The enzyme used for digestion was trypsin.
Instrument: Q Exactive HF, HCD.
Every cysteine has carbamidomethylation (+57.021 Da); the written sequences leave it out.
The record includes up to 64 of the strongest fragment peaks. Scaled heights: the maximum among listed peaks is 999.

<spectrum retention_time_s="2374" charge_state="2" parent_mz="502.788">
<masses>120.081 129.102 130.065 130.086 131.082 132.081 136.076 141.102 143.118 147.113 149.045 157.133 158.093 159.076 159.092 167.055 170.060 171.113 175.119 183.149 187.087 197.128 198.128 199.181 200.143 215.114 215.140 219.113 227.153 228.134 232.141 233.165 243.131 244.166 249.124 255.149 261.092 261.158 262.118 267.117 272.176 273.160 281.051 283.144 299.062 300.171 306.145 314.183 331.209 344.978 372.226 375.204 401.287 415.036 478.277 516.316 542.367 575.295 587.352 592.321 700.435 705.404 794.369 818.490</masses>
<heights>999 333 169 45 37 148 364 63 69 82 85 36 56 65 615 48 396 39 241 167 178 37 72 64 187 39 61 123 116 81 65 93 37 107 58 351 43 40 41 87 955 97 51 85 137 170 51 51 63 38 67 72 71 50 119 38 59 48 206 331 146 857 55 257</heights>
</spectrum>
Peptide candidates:
- WIINFVGR, 99%
Bonds covered: 7 of 7
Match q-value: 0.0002
Residues whose order the peaks leave open: none
Ions assigned: 175.119 is y1 | 232.141 is y2 | 331.209 is y3 | 478.277 is y4 | 592.321 is y5 | 705.404 is y6 | 818.490 is y7 | 300.171 is b2 | 158.093 is y1-NH3 | 215.114 is y2-NH3 | 314.183 is y3-NH3 | 575.295 is y5-NH3 | 272.176 is a2 | 228.134 is int(IN) | 262.118 is int(NF) | 375.204 is int(INF) | 120.081 is F immonium | 159.092 is W immonium